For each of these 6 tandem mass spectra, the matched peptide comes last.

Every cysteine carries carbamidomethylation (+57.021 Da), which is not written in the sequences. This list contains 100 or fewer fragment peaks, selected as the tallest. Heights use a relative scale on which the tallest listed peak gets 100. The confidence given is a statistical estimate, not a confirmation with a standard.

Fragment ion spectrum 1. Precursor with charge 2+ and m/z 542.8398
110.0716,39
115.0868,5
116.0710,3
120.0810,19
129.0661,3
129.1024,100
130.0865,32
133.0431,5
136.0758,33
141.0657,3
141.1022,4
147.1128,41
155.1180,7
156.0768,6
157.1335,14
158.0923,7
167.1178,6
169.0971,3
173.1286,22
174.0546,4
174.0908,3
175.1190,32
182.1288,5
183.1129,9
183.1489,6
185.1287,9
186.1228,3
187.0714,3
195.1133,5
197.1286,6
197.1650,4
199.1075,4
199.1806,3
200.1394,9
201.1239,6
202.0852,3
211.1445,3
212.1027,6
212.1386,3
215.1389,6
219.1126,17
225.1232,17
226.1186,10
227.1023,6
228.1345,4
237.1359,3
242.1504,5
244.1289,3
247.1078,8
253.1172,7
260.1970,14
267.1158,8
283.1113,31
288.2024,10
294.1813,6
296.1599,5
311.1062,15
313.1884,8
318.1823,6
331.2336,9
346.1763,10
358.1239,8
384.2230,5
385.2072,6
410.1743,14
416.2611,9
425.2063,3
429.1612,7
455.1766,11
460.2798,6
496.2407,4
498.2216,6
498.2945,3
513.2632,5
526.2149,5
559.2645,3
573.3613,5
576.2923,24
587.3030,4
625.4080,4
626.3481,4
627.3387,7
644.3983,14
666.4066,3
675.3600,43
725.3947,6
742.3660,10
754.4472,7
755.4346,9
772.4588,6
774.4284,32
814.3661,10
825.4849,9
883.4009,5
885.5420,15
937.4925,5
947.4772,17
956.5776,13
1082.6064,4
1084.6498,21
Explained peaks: 129.1024 -> y1-H2O; 130.0865 -> y1-NH3; 147.1128 -> y1; 182.1288 -> b2-H2O; 183.1129 -> b2-NH3; 200.1394 -> b2; 260.1970 -> y2; 331.2336 -> y3; 460.2798 -> y4; 573.3613 -> y5; 625.4080 -> b6; 644.3983 -> y6; 754.4472 -> b7; 755.4346 -> y7-NH3; 772.4588 -> y7; 825.4849 -> b8; 885.5420 -> y8; 956.5776 -> y9
Match: KALQALEALK
Confidence: very high, 99%
Not ruled out: none in contention
Monoisotopic mass: 1083.6652 Da
Bonds covered: 9 of 9

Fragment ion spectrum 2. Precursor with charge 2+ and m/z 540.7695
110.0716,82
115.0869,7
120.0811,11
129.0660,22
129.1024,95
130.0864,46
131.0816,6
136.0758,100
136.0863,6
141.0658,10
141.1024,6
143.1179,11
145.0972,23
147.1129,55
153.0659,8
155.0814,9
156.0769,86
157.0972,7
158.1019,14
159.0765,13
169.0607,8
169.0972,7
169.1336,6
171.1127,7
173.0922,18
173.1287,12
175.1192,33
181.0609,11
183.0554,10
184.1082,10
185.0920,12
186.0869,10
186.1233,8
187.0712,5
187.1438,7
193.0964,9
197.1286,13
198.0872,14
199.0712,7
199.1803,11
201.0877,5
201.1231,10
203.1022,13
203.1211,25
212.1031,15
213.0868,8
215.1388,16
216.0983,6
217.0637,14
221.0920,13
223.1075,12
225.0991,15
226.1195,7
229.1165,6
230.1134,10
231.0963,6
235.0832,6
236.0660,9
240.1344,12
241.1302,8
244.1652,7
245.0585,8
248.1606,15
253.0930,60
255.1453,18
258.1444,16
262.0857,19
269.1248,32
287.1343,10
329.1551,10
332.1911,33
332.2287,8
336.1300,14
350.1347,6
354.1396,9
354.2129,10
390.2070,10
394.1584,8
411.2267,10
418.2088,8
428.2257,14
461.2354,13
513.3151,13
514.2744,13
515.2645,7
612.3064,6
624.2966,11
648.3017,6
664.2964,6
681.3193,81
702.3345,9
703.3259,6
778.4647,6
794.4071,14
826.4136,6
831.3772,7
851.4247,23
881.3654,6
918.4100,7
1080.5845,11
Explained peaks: 129.0660 -> b2; 129.1024 -> y1-H2O; 130.0864 -> y1-NH3; 136.0758 -> imm(Y); 147.1129 -> y1; 212.1031 -> b3-H2O; 230.1134 -> b3; 258.1444 -> y2-NH3; 269.1248 -> b4-H2O; 287.1343 -> b4; 332.1911 -> y3; 350.1347 -> internal GYE; 461.2354 -> y4; 624.2966 -> y5; 664.2964 -> y6-NH3; 681.3193 -> y6; 794.4071 -> y7; 851.4247 -> y8
Match: GATGIGYEGQK
Confidence: very high, 99%
Not ruled out: none in contention
Monoisotopic mass: 1079.5247 Da
Bonds covered: 8 of 10

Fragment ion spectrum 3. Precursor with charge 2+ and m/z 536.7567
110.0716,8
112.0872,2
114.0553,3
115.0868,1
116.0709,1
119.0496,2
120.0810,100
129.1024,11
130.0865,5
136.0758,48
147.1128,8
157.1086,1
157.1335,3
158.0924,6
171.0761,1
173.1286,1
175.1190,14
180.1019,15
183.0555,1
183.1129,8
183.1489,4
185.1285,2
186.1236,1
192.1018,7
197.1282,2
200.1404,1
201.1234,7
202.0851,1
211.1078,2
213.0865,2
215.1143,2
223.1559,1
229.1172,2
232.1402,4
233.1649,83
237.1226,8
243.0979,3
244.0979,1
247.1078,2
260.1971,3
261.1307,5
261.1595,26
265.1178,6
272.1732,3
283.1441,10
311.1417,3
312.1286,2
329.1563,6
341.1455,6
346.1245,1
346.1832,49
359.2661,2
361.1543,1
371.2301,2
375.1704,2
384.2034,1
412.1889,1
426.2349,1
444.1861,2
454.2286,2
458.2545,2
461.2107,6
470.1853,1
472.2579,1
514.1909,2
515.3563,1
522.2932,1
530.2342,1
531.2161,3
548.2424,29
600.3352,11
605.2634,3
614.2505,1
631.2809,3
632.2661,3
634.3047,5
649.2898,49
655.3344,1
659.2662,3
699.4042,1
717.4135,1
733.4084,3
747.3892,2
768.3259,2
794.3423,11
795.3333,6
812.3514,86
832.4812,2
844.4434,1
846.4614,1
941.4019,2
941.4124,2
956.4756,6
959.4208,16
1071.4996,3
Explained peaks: 112.0872 -> imm(R-NH3); 120.0810 -> imm(F); 136.0758 -> imm(Y); 157.1086 -> y1-H2O; 158.0924 -> y1-NH3; 175.1190 -> y1; 215.1143 -> y2-NH3; 232.1402 -> y2; 233.1649 -> a2; 237.1226 -> internal YT-CO; 247.1078 -> internal YT-H2O; 261.1595 -> b2; 265.1178 -> internal YT; 283.1441 -> internal FY-CO; 311.1417 -> internal FY; 329.1563 -> y3-NH3; 346.1832 -> y3; 412.1889 -> internal FYT; 444.1861 -> y4-NH3; 461.2107 -> y4; 530.2342 -> y5-H2O; 531.2161 -> y5-NH3; 548.2424 -> y5; 631.2809 -> y6-H2O; 632.2661 -> y6-NH3; 649.2898 -> y6; 794.3423 -> y7-H2O; 795.3333 -> y7-NH3; 812.3514 -> y7; 941.4124 -> y8-H2O; 959.4208 -> y8
Match: LFYTSDNGR
Confidence: very high, 99%
Not ruled out: none in contention
Monoisotopic mass: 1071.4985 Da
Bonds covered: 8 of 8

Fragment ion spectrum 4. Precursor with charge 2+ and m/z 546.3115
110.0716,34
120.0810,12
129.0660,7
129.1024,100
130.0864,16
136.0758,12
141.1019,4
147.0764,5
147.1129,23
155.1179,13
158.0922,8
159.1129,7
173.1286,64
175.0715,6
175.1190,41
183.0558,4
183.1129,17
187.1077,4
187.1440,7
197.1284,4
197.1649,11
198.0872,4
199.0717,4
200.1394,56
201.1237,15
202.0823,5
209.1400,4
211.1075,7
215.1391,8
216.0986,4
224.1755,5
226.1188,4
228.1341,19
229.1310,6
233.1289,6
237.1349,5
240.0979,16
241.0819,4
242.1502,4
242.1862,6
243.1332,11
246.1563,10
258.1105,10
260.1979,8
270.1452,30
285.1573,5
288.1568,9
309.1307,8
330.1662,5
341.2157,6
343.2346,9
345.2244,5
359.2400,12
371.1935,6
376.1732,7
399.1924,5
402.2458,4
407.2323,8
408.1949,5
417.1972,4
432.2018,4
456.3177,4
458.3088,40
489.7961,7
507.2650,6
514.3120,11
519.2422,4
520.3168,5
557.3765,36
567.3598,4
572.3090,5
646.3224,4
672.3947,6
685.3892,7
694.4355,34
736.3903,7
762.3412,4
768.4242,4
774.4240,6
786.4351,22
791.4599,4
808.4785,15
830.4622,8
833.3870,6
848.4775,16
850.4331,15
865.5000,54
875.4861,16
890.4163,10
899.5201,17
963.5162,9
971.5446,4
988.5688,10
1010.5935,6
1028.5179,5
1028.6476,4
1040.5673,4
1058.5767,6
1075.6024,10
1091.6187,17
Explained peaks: 129.1024 -> y1-H2O; 130.0864 -> y1-NH3; 147.1129 -> y1; 224.1755 -> b2-H2O; 242.1862 -> b2; 260.1979 -> y2; 343.2346 -> y3-CH4SO; 407.2323 -> y3; 456.3177 -> y4-CH4SO; 514.3120 -> precursor-CH4SO++; 520.3168 -> y4; 572.3090 -> b5; 672.3947 -> y6-CH4SO; 685.3892 -> b6; 736.3903 -> y6; 768.4242 -> b7-CH4SO; 786.4351 -> y7-CH4SO; 850.4331 -> y7; 899.5201 -> y8-CH4SO; 963.5162 -> y8; 1091.6187 -> precursor
Match: KLNSEIM[Oxidation]LK
Confidence: high, 90%
Not ruled out: none in contention
Monoisotopic mass: 1090.6056 Da
Bonds covered: 7 of 8

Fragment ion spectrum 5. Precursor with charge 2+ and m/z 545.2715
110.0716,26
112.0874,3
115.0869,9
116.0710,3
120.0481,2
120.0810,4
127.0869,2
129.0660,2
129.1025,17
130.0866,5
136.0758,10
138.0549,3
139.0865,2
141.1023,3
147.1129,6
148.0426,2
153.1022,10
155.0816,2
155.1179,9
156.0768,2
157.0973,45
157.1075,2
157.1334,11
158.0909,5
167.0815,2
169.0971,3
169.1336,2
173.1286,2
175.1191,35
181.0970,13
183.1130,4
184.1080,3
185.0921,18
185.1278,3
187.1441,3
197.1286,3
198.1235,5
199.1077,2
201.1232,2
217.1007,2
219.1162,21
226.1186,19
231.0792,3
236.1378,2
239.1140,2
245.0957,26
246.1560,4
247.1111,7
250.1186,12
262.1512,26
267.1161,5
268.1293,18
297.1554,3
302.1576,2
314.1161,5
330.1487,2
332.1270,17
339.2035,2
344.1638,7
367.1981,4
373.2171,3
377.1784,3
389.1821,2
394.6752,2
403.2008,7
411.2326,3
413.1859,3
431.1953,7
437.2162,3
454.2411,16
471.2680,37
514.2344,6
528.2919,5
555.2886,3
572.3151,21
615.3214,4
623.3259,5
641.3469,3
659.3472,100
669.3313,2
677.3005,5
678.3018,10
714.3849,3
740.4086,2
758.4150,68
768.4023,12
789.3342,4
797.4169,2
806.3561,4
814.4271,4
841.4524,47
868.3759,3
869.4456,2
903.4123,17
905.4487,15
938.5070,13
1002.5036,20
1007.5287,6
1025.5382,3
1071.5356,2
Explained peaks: 112.0874 -> imm(R-NH3); 157.0973 -> a2; 157.1075 -> y1-H2O; 158.0909 -> y1-NH3; 167.0815 -> b2-H2O; 175.1191 -> y1; 181.0970 -> internal TP-H2O; 185.0921 -> b2; 198.1235 -> internal PQ-CO; 199.1077 -> internal TP; 217.1007 -> internal PM[Oxidation]-CO; 219.1162 -> internal M[Oxidation]V-CO; 226.1186 -> internal PQ; 245.0957 -> internal PM[Oxidation]; 246.1560 -> y2; 247.1111 -> internal M[Oxidation]V; 268.1293 -> b3-CH4SO; 297.1554 -> internal PQA; 314.1161 -> b3-H2O; 332.1270 -> b3; 344.1638 -> internal PM[Oxidation]V; 367.1981 -> b4-CH4SO; 403.2008 -> a4; 413.1859 -> b4-H2O; 431.1953 -> b4; 454.2411 -> y4-NH3; 471.2680 -> y4; 555.2886 -> y5-NH3; 572.3151 -> y5; 659.3472 -> y6; 740.4086 -> y7-H2O; 758.4150 -> y7; 841.4524 -> y8-CH4SO; 905.4487 -> y8; 938.5070 -> y9-CH4SO; 1002.5036 -> y9
Match: SPM[Oxidation]VSTPQAR
Confidence: very high, 99%
Not ruled out: none in contention
Monoisotopic mass: 1088.5284 Da
Bonds covered: 8 of 9

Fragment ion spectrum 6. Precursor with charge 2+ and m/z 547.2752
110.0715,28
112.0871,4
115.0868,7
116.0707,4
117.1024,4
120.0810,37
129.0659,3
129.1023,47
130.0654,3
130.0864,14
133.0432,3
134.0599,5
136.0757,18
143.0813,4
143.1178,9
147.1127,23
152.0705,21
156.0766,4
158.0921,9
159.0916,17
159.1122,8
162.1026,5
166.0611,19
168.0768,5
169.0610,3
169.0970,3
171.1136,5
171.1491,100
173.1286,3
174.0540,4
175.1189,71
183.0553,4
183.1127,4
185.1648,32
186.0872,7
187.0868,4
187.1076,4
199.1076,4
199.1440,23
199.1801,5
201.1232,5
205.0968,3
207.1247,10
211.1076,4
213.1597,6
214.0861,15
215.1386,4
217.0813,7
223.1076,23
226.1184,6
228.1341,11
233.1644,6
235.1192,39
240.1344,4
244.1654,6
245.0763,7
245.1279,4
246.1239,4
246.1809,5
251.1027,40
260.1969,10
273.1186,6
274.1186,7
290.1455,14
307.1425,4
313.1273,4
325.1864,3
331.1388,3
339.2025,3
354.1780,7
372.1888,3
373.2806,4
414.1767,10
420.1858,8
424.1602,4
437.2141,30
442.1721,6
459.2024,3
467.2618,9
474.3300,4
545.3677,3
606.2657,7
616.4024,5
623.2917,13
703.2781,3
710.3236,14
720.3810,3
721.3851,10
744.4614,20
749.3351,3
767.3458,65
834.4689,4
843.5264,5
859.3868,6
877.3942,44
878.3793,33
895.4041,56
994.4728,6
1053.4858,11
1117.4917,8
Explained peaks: 112.0871 -> imm(R-NH3); 120.0810 -> imm(F); 158.0921 -> y1-NH3; 159.0916 -> imm(W); 171.1491 -> a2; 175.1189 -> y1; 186.0872 -> internal QG; 199.1440 -> b2; 228.1341 -> internal VQ; 246.1239 -> internal SW-CO; 273.1186 -> y2-NH3; 274.1186 -> internal SW; 290.1455 -> y2; 313.1273 -> internal GSW-H2O; 331.1388 -> internal GSW; 372.1888 -> internal VQGS; 420.1858 -> y3-NH3; 437.2141 -> y3; 606.2657 -> y4-NH3; 623.2917 -> y4; 710.3236 -> y5; 749.3351 -> y6-H2O; 767.3458 -> y6; 877.3942 -> y7-H2O; 878.3793 -> y7-NH3; 895.4041 -> y7; 994.4728 -> y8
Match: VVQGSWFDR
Confidence: very high, 99%
Not ruled out: none in contention
Monoisotopic mass: 1092.5352 Da
Bonds covered: 8 of 8
From protein: Uncharacterized protein LOC118276548 (LOC118276548, A0A9R0DF67)

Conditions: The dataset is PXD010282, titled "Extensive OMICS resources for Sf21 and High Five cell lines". Species in the dataset: Spodoptera frugiperda and Trichoplusia ni. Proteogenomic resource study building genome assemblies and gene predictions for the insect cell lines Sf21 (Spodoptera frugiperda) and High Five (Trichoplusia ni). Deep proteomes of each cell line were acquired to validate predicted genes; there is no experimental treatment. Conditions of this sample: strain: Sf21; material: cells; extract: tryptic peptides, high pH reversed-phase prefractionated; method: MaxQuant Andromeda peak list, HCD FTMS. Protein cleavage by trypsin. The software merged each recognised isotope cluster into one peak at charge 1.